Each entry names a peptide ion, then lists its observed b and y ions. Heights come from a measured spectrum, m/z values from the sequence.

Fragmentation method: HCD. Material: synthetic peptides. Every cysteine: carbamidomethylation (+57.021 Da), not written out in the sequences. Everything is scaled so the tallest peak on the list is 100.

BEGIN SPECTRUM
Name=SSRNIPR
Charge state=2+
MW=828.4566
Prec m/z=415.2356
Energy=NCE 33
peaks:
{175.0713, 22}[b2] {175.1190, 92}[y1] {272.1717, 92}[y2] {328.2036, 9}[y5 2+] {331.1725, 23}[b3] {371.7196, 9}[y6 2+] {385.2558, 23}[y3] {445.2154, 61}[b4]
{499.2987, 81}[y4] {558.2994, 100}[b5] {655.3522, 22}[b6]
END SPECTRUM

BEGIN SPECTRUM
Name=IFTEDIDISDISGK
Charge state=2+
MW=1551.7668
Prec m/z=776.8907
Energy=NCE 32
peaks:
{147.1128, 17}[y1] {204.1343, 17}[y2] {261.1598, 66}[b2] {291.1663, 51}[y3] {362.2074, 17}[b3] {404.2504, 34}[y4] {491.2500, 3}[b4] {519.2773, 22}[y5]
{606.3093, 74}[y6] {719.3934, 49}[y7] {834.4203, 100}[y8] {947.5044, 38}[y9] {1062.5314, 71}[y10] {1191.5740, 36}[y11] {1292.6216, 96}[y12] {1439.6901, 15}[y13]
END SPECTRUM

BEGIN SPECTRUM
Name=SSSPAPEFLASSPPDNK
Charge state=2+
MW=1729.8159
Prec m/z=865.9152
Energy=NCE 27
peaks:
{147.1128, 2}[y1] {261.1557, 10}[y2] {262.1034, 3}[b3] {359.1561, 5}[b4] {430.1932, 21}[b5] {473.2354, 6}[y4] {570.2882, 69}[y5] {651.3223, 75}[y12 2+]
{656.2886, 3}[b7] {657.3203, 20}[y6] {686.8408, 7}[y13 2+] {735.3672, 100}[y14 2+] {744.3522, 25}[y7] {778.8832, 39}[y15 2+] {803.3570, 4}[b8] {815.3893, 31}[y8]
{916.4411, 5}[b9] {928.4734, 20}[y9] {987.4782, 6}[b10] {1074.5103, 3}[b11] {1075.5419, 16}[y10] {1161.5422, 7}[b12] {1204.5845, 5}[y11] {1301.6372, 87}[y12]
{1372.6743, 9}[y13] {1469.7271, 11}[y14]
END SPECTRUM

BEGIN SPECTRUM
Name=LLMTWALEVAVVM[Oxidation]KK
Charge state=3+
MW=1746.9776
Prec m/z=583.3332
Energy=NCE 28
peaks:
{147.1128, 1}[y1] {227.1754, 28}[b2] {275.2078, 1}[y2] {358.2159, 1}[b3] {422.2432, 3}[y3] {459.2636, 1}[b4] {516.8098, 2}[y9 2+] {521.3116, 4}[y4]
{552.3283, 6}[y10 2+] {620.3800, 5}[y5] {645.3679, 19}[y11 2+] {691.4171, 10}[y6] {695.8918, 31}[y12 2+] {761.4120, 100}[y13 2+] {790.4855, 7}[y7] {817.9540, 17}[y14 2+]
{919.5281, 9}[y8] {1032.6122, 7}[y9] {1103.6493, 5}[y10] {1289.7286, 1}[y11]
END SPECTRUM